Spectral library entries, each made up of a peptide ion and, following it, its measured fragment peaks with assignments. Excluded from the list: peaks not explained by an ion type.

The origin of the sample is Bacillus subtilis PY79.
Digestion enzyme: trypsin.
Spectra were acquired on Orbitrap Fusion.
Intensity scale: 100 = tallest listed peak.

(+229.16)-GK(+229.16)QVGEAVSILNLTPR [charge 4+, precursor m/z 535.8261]
mz:228.135 int:4 "int. QV"
mz:230.171 int:8 "intact tag"
mz:255.146 int:8 "y2-NH3"
mz:272.172 int:7 "y2"
mz:373.220 int:8 "y3"
mz:486.305 int:11 "y4"
mz:583.322 int:5 "y5-NH3"
mz:600.348 int:34 "y5"
mz:696.407 int:4 "y6-NH3"
mz:713.433 int:26 "y6"
mz:772.509 int:7 "b3"
mz:826.517 int:5 "y7"
mz:843.583 int:3 "a4"
mz:871.578 int:10 "b4"
mz:913.549 int:11 "y8"
mz:928.600 int:12 "b5"
mz:1029.649 int:14 "a6"
mz:1057.644 int:89 "b6"
mz:1100.686 int:14 "a7"
mz:1128.677 int:98 "b7"
mz:1227.752 int:50 "b8"
mz:1296.773 int:100 "b9-H2O"
mz:1409.856 int:16 "b10-H2O"
mz:1427.868 int:4 "b10"
Match probability: 99%